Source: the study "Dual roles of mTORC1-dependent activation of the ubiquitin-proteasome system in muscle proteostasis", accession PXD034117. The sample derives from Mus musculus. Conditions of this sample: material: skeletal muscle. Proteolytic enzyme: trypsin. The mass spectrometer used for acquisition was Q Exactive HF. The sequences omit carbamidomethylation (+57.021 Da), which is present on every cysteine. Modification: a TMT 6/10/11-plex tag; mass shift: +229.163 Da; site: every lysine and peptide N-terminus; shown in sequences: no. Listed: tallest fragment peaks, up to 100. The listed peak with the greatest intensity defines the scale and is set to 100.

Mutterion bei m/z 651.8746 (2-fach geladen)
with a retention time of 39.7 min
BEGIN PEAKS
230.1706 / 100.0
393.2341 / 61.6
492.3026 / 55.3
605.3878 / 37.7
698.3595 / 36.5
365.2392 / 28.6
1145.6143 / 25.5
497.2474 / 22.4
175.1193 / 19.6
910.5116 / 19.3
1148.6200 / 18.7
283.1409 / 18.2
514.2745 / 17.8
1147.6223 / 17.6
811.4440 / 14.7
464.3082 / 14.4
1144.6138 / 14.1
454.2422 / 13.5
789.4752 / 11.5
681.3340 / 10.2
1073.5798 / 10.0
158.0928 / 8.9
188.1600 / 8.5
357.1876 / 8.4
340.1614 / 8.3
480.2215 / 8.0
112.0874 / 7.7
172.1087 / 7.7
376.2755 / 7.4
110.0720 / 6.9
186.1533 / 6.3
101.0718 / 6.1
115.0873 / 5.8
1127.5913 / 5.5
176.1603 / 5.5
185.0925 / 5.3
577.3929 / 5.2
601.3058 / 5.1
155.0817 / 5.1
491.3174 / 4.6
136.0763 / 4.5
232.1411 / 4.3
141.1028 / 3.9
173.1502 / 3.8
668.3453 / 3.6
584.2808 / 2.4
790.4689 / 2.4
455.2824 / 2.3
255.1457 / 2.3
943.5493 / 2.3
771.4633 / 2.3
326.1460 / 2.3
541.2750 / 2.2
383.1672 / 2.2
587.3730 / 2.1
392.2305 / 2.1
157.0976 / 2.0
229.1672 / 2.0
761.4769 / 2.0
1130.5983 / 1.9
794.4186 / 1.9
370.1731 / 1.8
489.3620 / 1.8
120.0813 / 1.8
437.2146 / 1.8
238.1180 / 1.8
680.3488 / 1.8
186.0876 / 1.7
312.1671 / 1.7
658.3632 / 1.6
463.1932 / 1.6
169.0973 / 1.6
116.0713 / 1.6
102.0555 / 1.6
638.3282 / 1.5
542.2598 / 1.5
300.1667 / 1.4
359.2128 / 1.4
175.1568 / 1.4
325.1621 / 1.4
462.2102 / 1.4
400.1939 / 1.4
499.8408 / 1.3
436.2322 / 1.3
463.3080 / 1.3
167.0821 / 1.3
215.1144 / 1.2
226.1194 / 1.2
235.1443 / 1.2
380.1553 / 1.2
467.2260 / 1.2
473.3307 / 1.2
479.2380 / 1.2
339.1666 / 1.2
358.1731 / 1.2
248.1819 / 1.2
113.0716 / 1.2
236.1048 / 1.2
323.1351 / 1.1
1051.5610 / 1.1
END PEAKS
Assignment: YVLPSPGQGR - 99%
Elemental formula: C56[13C]4H96N15[15N]O16 | Monoisotopic mass: 1301.7295 Da | Precursor error: +4.0 ppm | Bond coverage: 8 of 9 | Order taken from the database: P6-G7
Explained peaks:
m/z 175.12: y1
m/z 232.14: y2
m/z 514.27: y5
m/z 601.31: y6
m/z 698.36: y7
m/z 811.44: y8
m/z 910.51: y9
m/z 393.23: b1
m/z 492.30: b2
m/z 605.39: b3
m/z 789.48: b5
m/z 943.55: b7
m/z 158.09: y1-NH3
m/z 215.11: y2-NH3
m/z 400.19: y4-NH3
m/z 497.25: y5-NH3
m/z 584.28: y6-NH3
m/z 680.35: y7-H2O
m/z 681.33: y7-NH3
m/z 794.42: y8-NH3
m/z 587.37: b3-H2O
m/z 771.46: b5-H2O
m/z 365.24: a1
m/z 464.31: a2
m/z 577.39: a3
m/z 761.48: a5
m/z 155.08: internal PG
m/z 157.10: internal PS-CO
m/z 167.08: internal PS-H2O
m/z 185.09: internal PS
m/z 186.09: internal GQ
m/z 283.14: internal PGQ
m/z 339.17: internal PSPG
m/z 340.16: internal PGQG
m/z 370.17: internal SPGQ
m/z 467.23: internal PSPGQ
m/z 101.07: imm(Q)
m/z 112.09: imm(R-NH3)
m/z 136.08: imm(Y)
m/z 230.17: intact tag